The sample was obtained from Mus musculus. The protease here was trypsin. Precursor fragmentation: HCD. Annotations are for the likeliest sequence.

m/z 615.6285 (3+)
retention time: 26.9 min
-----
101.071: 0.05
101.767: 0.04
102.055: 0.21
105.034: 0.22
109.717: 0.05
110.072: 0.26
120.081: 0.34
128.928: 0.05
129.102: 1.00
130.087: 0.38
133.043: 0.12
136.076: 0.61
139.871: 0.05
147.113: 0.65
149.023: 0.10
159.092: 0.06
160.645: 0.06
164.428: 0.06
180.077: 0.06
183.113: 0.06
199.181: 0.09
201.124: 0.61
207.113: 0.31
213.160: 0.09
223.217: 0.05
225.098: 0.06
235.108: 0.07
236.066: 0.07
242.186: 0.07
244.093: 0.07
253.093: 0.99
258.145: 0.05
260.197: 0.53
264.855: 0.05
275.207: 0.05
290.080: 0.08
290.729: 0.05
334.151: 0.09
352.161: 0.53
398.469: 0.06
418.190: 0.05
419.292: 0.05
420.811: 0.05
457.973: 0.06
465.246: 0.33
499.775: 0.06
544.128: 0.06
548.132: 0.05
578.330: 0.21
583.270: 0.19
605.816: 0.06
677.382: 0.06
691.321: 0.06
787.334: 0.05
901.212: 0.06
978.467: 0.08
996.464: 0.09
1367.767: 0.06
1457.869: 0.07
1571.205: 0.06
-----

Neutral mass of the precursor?
1843.864 Da, from (m/z − 1.00728) × 3.

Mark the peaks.
147.113 (y1+), 260.197 (y2+), 677.382 (y6+), 978.467 (y9+), 253.093 (b2+), 352.161 (b3+), 465.246 (b4+), 578.330 (b5+), 129.102 (y1-H2O+), 130.087 (y1-NH3+), 242.186 (y2-H2O+), 334.151 (b3-H2O+), 225.098 (a2+), 213.160 (internal-VL), 290.080 (internal-C[Carbamidomethyl]E), 418.190 (internal-DSKS), 102.055 (imm(E)), 110.072 (imm(H)), 133.043 (imm(C(cam)))

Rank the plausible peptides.
DHVLLC[Carbamidomethyl]EGEDSKSDLK
Confidence: 99%

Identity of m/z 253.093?
m/z 253.093: b2+, the first 2 residues (DH), charge 1+.